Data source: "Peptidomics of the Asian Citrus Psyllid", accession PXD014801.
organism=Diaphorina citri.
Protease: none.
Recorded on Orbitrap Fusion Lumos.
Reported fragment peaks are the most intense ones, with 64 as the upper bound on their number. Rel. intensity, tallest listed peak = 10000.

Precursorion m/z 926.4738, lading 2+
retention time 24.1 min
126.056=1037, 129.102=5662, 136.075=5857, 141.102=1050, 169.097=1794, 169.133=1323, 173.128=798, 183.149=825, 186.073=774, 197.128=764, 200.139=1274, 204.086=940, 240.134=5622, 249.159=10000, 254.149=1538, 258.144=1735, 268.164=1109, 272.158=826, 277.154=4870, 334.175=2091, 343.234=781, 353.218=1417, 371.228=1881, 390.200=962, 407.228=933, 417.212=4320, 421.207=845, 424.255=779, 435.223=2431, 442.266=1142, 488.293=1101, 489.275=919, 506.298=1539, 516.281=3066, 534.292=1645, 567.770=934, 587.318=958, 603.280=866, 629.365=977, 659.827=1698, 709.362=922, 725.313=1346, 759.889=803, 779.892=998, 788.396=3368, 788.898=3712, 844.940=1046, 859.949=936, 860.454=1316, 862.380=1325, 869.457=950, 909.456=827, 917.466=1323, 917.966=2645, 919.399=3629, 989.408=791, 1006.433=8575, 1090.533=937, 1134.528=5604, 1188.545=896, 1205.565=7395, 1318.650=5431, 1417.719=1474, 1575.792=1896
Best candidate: YIGTVLAKSGHRSYGQD [secure, 99%]
Chemical formula: C81H126N24O26; Calculated mass: 1850.9275 Da; Explained intensity: 80%; Bonds covered: 12 of 16; Observed mass: 1850.933 Da
Fragment assignments:
mz,ion
249.159,a2+
1006.433,y9+
1205.565,y11+
136.075,imm Y
240.134,internal GTV-H2O
1134.528,y10+
1318.650,y12+
277.154,b2+
417.212,b4-H2O+
788.898,y15++ 13C
919.399,y8+
788.396,y15++
516.281,b5-H2O+
917.966,p-NH3++
435.223,b4+
334.175,b3+
1575.792,y15+
371.228,internal IGTV
258.144,internal GTV
659.827,y12++
534.292,b5+
506.298,a5+
254.149,internal IGT-H2O
1417.719,y13+
725.313,y6+
862.380,y7+
917.466,p-H2O++
860.454,b16++ 13C
200.139,internal AK
844.940,y16++
779.892,y15-NH3++
629.365,b6-H2O+
859.949,b16++
567.770,y10++
407.228,a4+
709.362,y13++
1188.545,y11-NH3+
603.280,y11++
272.158,internal IGT
759.889,y14++
989.408,y9-NH3+